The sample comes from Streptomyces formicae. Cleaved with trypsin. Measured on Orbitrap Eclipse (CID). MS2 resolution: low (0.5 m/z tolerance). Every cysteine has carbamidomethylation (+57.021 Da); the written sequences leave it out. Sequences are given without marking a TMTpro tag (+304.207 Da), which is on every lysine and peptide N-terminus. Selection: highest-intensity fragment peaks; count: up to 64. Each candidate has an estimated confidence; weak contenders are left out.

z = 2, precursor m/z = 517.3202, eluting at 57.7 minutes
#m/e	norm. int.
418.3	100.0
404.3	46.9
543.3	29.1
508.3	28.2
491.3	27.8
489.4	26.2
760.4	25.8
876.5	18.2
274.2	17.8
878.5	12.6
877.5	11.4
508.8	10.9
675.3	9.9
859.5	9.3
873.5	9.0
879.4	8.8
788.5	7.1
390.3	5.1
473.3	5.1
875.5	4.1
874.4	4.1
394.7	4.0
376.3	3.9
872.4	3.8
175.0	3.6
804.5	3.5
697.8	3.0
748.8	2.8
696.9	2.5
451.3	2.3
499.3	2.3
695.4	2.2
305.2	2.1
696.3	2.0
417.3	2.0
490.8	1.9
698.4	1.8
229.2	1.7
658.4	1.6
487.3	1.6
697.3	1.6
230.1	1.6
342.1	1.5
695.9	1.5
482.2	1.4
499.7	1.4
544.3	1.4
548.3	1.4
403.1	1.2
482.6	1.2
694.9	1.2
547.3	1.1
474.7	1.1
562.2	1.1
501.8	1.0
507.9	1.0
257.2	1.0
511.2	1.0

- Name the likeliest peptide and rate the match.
  ADALLAR (near certain)

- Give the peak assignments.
  - 175.0: y1
- 543.3: y5
- 376.3: b1
- 491.3: b2
- 675.3: b4
- 788.5: b5
- 859.5: b6
- 473.3: b2-H2O
- 508.3: precursor-H2O++

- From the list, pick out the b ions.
  b1, b2, b4, b5 and b6.

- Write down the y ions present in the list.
  y1 and y5.

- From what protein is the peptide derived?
  Siderophore biosynthesis non-ribosomal peptide synthetase modules, Bacillibactin synthetase component F (KY5_0742, A0A291Q1Y8), residues 57 to 63 (not unique: other genes encoding it, 3).